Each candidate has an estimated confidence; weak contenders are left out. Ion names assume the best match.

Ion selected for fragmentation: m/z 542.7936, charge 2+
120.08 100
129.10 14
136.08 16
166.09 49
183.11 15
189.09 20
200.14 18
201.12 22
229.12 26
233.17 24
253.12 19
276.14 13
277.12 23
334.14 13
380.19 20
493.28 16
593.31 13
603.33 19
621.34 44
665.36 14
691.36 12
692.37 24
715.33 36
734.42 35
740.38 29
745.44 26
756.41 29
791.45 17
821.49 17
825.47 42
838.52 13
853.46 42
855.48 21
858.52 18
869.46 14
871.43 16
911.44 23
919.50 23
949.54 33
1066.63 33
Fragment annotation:
166.09,y1
380.19,b3
493.28,b4
621.34,b5
734.42,b6
791.45,b7
919.50,b8
276.14,y2-H2O
277.12,y2-NH3
334.14,y3-NH3
603.33,b5-H2O
120.08,immonium F
Putative IDs:
1. EIHIQIGQF [secure]
Mods: none
Chemical formula: C50H77N13O14
Monoisotopic mass: 1083.5713 Da
Precursor mass error: +1.2 ppm
Matched intensity: 37%
Taxon: Homo sapiens
Neutral mass: 1083.573 Da
Order taken from the database: E1-H3

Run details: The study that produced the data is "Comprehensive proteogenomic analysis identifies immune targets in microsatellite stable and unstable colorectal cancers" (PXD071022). Sample source (organism): Homo sapiens. Which protease was used? None; the peptides were measured undigested. Acquisition was done on Orbitrap Ascend.